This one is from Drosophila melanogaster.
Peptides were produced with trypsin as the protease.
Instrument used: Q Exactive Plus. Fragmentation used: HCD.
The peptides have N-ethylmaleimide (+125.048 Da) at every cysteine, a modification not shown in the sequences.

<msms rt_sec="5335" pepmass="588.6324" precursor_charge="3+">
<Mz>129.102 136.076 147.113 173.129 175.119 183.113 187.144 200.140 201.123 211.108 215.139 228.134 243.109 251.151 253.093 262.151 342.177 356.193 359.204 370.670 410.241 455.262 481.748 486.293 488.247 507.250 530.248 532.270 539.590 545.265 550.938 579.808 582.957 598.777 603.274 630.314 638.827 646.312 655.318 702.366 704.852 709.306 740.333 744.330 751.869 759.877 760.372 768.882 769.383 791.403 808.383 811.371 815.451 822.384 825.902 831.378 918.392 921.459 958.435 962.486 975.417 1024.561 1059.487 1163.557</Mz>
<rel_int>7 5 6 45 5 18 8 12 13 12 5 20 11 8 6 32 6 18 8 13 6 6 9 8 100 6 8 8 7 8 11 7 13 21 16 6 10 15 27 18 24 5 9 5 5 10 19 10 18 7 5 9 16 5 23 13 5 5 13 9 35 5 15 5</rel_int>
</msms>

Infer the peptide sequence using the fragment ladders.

The precursor is at m/z 588.6324, its charge is 3+, and its neutral mass is 1762.875 Da.

y series, reading in from the C-terminus, initial value water plus a proton (19.018):
y1 175.119: +156.101 = R
y2 262.151: +87.032 = S
y4 488.247: +226.096 = possibly E + P (order not shown)
y5 603.274: +115.027 = D
y6 740.333: +137.059 = H
y7 811.371: +71.038 = A
y8 958.435: +147.064 = F
y9 1059.487: +101.052 = T
Whole peptide (MH+) minus the last y ion: 704.40 = a stretch that the mass alone does not identify

b ions: N-terminus first, starting mass one proton (1.007):
b2 228.134: +227.127 = possibly A + R, or L/I + N, or Q + V (order not shown)
b3 356.193: +128.059 = Q
b4 455.262: +99.069 = V
b(n) 1024.561: +569.299 = a stretch that the mass alone does not identify

b 455.262 plus y 1059.487 differs from the neutral mass plus two protons by 250.14 = possibly H + L/I (order not shown)

These steps get as far as <gap 227.127>QV<gap 250.14>TFAHD<gap 226.096>SR, leaving the gaps open.

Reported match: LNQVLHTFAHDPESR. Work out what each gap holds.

The gap of 227.127 is LN, calculated 227.127.
The gap of 250.14 is LH, calculated 250.143.
The gap of 226.096 is PE, calculated 226.095.
Total: 1762.875 Da calculated, 1762.875 Da from the precursor.

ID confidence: 0.99
Assigned peaks:
  175.119 y(1)
  200.140 a(2)
  211.108 b(2)-NH3
  228.134 b(2)
  243.109 internal NQ
  251.151 internal LH
  253.093 internal HD
  262.151 y(2)
  342.177 internal NQV
  356.193 b(3)
  370.670 y(6)(2+)
  455.262 b(4)
  488.247 y(4)
  530.248 y(9)(2+)
  550.938 y(14)(3+)
  582.957 prec-NH3(3+)
  598.777 y(10)(2+)
  603.274 y(5)
  630.314 b(11)-NH3(2+)
  638.827 b(11)(2+)
  646.312 y(11)-H2O(2+)
  655.318 y(11)(2+)
  704.852 y(12)(2+)
  740.333 y(6)
  751.869 b(13)(2+)
  759.877 y(13)-H2O(2+)
  760.372 y(13)-NH3(2+)
  768.882 y(13)(2+)
  769.383 y(13)(2+) isotope
  811.371 y(7)
  825.902 y(14)(2+)
  958.435 y(8)
  1024.561 b(9)
  1059.487 y(9)
Likely co-fragmented peptide: ITM(ox)ISEPLEK [z=2] - y(1) 147.113, b(2) 215.139, y(4) 486.293, y(6) 702.366, y(7) 815.451, y(8) 962.486